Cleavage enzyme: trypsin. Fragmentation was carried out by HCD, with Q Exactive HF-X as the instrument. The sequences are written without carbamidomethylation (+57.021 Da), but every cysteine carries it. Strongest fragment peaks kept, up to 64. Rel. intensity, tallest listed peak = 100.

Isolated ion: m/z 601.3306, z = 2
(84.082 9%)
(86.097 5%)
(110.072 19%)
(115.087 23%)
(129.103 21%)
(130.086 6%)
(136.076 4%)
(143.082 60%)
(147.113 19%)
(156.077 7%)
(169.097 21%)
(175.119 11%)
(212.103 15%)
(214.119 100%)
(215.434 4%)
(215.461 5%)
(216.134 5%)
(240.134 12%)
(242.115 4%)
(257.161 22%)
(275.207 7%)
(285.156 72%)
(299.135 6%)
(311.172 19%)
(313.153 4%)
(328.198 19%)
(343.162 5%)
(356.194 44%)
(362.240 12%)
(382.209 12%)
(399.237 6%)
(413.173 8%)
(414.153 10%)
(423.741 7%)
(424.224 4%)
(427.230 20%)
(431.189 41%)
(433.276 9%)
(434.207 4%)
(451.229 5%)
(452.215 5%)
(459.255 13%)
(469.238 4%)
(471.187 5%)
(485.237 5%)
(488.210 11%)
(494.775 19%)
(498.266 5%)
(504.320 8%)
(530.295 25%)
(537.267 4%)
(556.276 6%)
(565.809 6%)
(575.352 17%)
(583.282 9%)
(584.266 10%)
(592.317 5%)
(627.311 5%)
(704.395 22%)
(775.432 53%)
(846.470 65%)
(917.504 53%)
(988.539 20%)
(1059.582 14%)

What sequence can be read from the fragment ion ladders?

A neutral mass of 1200.647 Da follows from the precursor at m/z 601.3306 with charge 2+.

y ladder, read from the C-terminal end, beginning with water plus a proton (19.018):
y1 147.113: +128.095 = K
y2 275.207: +128.094 = K
y3 362.240: +87.033 = S
y4 433.276: +71.036 = A
y5 504.320: +71.044 = A
y6 575.352: +71.032 = A
y7 704.395: +129.043 = E
y8 775.432: +71.037 = A
y9 846.470: +71.038 = A
y10 917.504: +71.034 = A
y11 988.539: +71.035 = A
y12 1059.582: +71.043 = A
Last y ion to whole peptide (MH+): 142.07 = possibly A + A

The b series goes from the N-terminus, and its starting value is a proton (1.007):
b2 143.082: +142.075 = possibly A + A
b3 214.119: +71.037 = A
b4 285.156: +71.037 = A
b5 356.194: +71.038 = A
b6 427.230: +71.036 = A
b7 498.266: +71.036 = A
b8 627.311: +129.045 = E

From these steps alone: [142.075 Da]AAAAAEAAASKK.

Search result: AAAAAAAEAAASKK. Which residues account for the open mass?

Gap 142.075 -> AA (142.074)
Calculated mass 1200.646 Da; observed 1200.647 Da.

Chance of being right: 99%
What each peak is: 147.113 y(1), 275.207 y(2), 362.240 y(3), 433.276 y(4), 504.320 y(5), 575.352 y(6), 704.395 y(7), 775.432 y(8), 846.470 y(9), 423.741 y(9)^2+, 917.504 y(10), 459.255 y(10)^2+, 988.539 y(11), 494.775 y(11)^2+, 1059.582 y(12), 530.295 y(12)^2+, 565.809 y(13)^2+, 143.082 b(2), 214.119 b(3), 285.156 b(4), 356.194 b(5), 427.230 b(6), 498.266 b(7), 627.311 b(8), 129.103 y(1)-18, 130.086 y(1)-17, 115.087 a(2), 257.161 a(4), 328.198 a(5), 399.237 a(6), 216.134 internal SK, 343.162 internal AAAE, 84.082 imm. K-17